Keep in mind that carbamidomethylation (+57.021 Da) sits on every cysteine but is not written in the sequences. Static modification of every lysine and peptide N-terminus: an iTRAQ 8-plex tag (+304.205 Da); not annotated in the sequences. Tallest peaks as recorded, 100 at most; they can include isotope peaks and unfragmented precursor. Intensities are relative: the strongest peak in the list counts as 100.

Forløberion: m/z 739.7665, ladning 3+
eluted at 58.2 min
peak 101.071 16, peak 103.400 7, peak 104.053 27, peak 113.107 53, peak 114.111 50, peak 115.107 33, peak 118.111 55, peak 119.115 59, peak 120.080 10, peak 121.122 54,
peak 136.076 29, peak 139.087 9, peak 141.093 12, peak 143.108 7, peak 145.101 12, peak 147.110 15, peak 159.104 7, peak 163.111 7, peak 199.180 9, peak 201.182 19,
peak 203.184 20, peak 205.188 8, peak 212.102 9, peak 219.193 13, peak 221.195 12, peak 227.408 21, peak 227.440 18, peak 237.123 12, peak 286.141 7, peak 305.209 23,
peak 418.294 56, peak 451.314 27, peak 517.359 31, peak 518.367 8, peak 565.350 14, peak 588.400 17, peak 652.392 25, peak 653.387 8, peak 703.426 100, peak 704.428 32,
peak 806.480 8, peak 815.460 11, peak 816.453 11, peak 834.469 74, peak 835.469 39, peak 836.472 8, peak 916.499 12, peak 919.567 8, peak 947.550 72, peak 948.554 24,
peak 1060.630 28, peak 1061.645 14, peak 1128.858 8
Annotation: 451.314 -> y1 +K; 565.350 -> y2 +N; 652.392 -> y3 +S; 815.460 -> y4 +Y; 916.499 -> y5 +T; 418.294 -> b1 +L; 517.359 -> b2 +V; 588.400 -> b3 +A; 703.426 -> b4 +D; 834.469 -> b5 +M; 947.550 -> b6 +L; 1060.630 -> b7 +L; 816.453 -> b5-H2O; 286.141 -> internal VAD; 101.071 -> immonium Q; 104.053 -> immonium M; 136.076 -> immonium Y; 305.209 -> intact tag; 113.107 -> reporter ion; 114.111 -> reporter ion; 115.107 -> reporter ion; 118.111 -> reporter ion; 119.115 -> reporter ion; 121.122 -> reporter ion; 518.367 -> b2 iso1; 704.428 -> b4 iso1; 835.469 -> b5 iso1; 836.472 -> b5 iso2; 948.554 -> b6 iso1
Peptide call: LVADMLLIQTYSNK, secure, 99%
Monoisotopic mass: 2216.2700 Da | Share of listed intensity explained: 78% | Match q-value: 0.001 | Measured neutral mass: 2216.278 Da

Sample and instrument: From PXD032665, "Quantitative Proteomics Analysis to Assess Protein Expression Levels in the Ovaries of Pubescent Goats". The sample material stems from Capra hircus. Sample details: strain: Anhui white goat; material: ovary; itraq mix: prepubertal and pubertal ovaries. The proteins were cleaved with trypsin. Which instrument? Q Exactive HF.